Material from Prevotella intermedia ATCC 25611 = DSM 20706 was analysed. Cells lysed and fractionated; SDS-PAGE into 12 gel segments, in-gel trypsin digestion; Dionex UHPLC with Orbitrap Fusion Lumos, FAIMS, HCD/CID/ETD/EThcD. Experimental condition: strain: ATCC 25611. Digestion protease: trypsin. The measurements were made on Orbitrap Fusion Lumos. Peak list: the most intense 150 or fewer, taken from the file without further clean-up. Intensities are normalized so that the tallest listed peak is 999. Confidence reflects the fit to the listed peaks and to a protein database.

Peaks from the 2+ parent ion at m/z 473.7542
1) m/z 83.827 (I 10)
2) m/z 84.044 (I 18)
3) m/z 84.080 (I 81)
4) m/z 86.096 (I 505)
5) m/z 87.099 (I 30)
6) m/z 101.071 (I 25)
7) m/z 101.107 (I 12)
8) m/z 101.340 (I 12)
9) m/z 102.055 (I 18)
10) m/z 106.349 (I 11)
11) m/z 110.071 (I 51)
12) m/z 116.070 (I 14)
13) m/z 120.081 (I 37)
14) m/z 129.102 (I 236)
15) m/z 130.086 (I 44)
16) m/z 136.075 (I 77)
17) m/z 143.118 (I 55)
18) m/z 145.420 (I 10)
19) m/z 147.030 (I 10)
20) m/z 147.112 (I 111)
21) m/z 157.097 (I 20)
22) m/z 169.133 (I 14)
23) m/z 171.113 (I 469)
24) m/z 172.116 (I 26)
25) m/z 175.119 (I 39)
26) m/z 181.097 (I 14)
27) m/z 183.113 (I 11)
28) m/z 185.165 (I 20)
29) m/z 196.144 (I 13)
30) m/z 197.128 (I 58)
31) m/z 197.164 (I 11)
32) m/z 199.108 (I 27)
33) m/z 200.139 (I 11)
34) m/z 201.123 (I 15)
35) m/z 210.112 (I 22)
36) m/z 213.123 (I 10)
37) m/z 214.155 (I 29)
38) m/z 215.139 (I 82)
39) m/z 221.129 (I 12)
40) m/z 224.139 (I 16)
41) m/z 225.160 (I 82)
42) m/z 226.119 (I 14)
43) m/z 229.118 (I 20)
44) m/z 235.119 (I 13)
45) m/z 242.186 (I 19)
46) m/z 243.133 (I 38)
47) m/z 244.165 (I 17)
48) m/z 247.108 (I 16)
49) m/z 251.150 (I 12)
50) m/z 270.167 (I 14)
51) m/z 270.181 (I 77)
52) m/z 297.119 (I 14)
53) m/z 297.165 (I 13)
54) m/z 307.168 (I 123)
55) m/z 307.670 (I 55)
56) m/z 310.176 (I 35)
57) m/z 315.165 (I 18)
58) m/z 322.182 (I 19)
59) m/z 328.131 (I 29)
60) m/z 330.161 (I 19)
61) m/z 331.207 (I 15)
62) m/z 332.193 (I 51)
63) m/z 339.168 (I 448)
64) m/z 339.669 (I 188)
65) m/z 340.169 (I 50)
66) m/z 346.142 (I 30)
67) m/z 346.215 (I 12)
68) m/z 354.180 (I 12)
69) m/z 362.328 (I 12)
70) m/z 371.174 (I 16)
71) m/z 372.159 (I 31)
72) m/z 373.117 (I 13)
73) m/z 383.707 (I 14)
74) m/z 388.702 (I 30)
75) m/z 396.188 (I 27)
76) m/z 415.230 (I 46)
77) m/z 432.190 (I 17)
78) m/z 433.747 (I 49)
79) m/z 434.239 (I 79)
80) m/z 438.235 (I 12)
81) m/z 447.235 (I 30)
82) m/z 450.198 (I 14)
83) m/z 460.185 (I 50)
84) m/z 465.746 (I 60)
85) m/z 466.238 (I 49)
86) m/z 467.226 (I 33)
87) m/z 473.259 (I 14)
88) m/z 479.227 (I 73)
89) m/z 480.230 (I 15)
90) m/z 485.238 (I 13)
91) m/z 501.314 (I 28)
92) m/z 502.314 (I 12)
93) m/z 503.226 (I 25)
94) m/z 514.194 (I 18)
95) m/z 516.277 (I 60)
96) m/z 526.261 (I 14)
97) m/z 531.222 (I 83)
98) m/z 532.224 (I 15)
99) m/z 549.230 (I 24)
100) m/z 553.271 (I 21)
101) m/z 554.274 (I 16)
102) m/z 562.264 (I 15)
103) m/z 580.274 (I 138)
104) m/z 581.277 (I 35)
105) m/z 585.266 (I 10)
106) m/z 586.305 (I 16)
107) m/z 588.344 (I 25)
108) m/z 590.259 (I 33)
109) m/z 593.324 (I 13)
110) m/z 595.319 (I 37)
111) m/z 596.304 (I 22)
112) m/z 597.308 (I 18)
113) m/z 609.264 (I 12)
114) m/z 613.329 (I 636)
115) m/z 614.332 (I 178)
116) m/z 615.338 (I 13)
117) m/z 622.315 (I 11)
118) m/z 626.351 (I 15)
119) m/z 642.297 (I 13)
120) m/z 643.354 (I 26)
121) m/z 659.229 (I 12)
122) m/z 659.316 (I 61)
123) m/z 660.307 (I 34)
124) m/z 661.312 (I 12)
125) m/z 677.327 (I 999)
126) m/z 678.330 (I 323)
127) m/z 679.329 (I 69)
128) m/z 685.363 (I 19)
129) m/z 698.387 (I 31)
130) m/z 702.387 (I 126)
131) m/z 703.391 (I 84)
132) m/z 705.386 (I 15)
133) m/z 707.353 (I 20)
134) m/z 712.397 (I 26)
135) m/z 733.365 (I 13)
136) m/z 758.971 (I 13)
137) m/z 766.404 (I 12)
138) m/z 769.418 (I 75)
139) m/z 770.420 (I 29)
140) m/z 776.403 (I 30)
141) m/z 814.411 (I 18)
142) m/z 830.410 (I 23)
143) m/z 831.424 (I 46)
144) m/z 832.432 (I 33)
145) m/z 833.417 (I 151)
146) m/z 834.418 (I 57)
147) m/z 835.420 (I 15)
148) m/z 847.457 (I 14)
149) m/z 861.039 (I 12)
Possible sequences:
1. IGVPTM[Oxidation]NAK - almost certain
Mass error: -1.6 ppm | Precursor neutral mass: 945.494 Da
Assignments:
- y1, 147.112
- y3, 332.193
- y4, 479.227
- y5, 580.274
- y6, 677.327
- y6^2+, 339.168
- y7, 776.403
- y7^2+, 388.702
- y8, 833.417
- b2, 171.113
- b3, 270.181
- y1-H2O, 129.102
- y1-NH3, 130.086
- y2-H2O, 200.139
- y2-NH3, 201.123
- y3-NH3, 315.165
- y4-CH4SO, 415.230
- y5-CH4SO, 516.277
- y5-H2O, 562.264
- y6-CH4SO, 613.329
- y6-H2O, 659.316
- y6-NH3, 660.307
- y6-CH4SO^2+, 307.168
- y6-H2O^2+, 330.161
- y7-CH4SO, 712.397
- y8-CH4SO, 769.418
- a2, 143.118
- a3, 242.186
- internal GV, 157.097
- internal VP-CO, 169.133
- internal PT-H2O, 181.097
- internal VP, 197.128
- internal PT, 199.108
- internal PTM[Oxidation]-H2O, 328.131
- internal PTM[Oxidation], 346.142
- internal PTM[Oxidation]N, 460.185
- internal PTM[Oxidation]NA, 531.222
- imm K-NH3, 84.080
- imm L/I, 86.096
- imm K, 101.107
- imm L/I isotope, 87.099
- b2 isotope, 172.116
- y6-CH4SO^2+ isotope, 307.670
- y6^2+ isotope, 339.669
- y6^2+ 2nd isotope, 340.169
- y4 isotope, 480.230
- internal PTM[Oxidation]NA isotope, 532.224
- y5 isotope, 581.277
- y6-CH4SO isotope, 614.332
- y6-CH4SO 2nd isotope, 615.338
- y6-NH3 isotope, 661.312
- y6 isotope, 678.330
- y6 2nd isotope, 679.329
- y8-CH4SO isotope, 770.420
- y8 isotope, 834.418
- y8 2nd isotope, 835.420